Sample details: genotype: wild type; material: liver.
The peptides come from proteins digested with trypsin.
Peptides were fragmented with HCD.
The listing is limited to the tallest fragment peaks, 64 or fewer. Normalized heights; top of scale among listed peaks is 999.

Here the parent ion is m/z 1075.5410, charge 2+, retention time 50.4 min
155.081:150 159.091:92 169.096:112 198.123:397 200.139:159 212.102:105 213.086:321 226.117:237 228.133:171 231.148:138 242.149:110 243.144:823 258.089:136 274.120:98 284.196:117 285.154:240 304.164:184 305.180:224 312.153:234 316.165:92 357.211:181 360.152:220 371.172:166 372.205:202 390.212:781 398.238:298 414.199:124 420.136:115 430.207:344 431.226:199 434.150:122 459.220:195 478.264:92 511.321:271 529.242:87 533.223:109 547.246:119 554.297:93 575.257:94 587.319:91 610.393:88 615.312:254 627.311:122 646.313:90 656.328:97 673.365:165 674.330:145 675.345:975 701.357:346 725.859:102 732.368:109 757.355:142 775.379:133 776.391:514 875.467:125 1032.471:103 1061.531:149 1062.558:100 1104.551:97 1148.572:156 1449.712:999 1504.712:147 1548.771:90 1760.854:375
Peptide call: (+57.02)-GKFPDVPGFSWVTPC(+57.02)ISAK
Confidence: leaning, 75%
Alternative assignments: none of these, doubtful, 25%
Precursor neutral mass: 2149.067 Da
Annotation: y3 (305.180) | y6 (675.345) | y7 (776.391) | y8 (875.467) | y9 (1061.531) | y10 (1148.572) | y13 (1449.712) | y14 (1548.771) | y16 (1760.854) | b2 (243.144) | b3 (390.212) | b6 (701.357) | y2-H2O (200.139) | b2-NH3 (226.117) | b3-H2O (372.205) | a6 (673.365) | PG internal (155.081) | PD internal (213.086) | PC(+57.02) internal (258.089) | C(+57.02)I internal (274.120) | PDV internal (312.153) | FPD internal (360.152) | PC(+57.02)I internal (371.172) | FPDV internal (459.220) | PC(+57.02)ISA internal (529.242) | PGFSW internal (575.257) | PGFSWV internal (674.330) | imm(W) (159.091)